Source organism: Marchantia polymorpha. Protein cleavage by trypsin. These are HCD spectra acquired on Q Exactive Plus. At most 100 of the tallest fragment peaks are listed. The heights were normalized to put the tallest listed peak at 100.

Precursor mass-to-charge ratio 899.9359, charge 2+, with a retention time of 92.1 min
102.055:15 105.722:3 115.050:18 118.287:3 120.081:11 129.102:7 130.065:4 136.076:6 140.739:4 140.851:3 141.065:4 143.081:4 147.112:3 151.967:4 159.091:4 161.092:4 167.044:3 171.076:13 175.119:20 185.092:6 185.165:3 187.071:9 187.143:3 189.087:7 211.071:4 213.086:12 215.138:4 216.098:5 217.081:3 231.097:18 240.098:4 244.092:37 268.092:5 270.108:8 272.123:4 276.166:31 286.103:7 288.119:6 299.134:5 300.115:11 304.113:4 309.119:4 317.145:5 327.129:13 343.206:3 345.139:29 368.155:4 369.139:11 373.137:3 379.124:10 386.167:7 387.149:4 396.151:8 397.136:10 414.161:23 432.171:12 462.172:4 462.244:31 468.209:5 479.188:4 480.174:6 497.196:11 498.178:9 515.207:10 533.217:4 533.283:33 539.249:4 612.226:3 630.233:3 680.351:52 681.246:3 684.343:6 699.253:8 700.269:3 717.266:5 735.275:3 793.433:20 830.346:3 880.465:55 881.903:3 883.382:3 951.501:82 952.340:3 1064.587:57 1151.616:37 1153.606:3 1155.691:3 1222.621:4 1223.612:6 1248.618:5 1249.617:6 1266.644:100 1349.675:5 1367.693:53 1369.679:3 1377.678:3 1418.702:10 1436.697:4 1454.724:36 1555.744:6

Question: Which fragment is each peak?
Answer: 175.119 y1, 276.166 y2, 462.244 y3, 533.283 y4, 680.351 y5, 793.433 y6, 880.465 y7, 951.501 y8, 1064.587 y9, 1151.616 y10, 1266.644 y11, 1367.693 y12, 684.343 y12 2+, 1454.724 y13, 115.050 b2, 244.092 b3, 345.139 b4, 432.171 b5, 533.217 b6, 735.275 b8, 1249.617 y11-NH3, 1349.675 y12-H2O, 327.129 b4-H2O, 414.161 b5-H2O, 515.207 b6-H2O, 630.233 b7-H2O, 717.266 b8-H2O, 830.346 b9-H2O, 216.098 a3, 317.145 a4, 161.092 int(TS-CO), 171.076 int(TS-H2O), 187.071 int(GE), 189.087 int(TS), 213.086 int(ET-H2O), 217.081 int(TN(+0.98)), 231.097 int(ET), 270.108 int(GET-H2O), 286.103 int(STN(+0.98)-H2O), 288.119 int(GET), 304.113 int(STN(+0.98)), 102.055 immonium E, 120.081 immonium F, 159.091 immonium W

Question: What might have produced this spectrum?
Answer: GGETSTN(+0.98)SIASIFAWTR
Conf.: 99%

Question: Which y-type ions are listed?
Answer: y1, y2, y3, y4, y5, y6, y7, y8, y9, y10, y11, y12 and y13.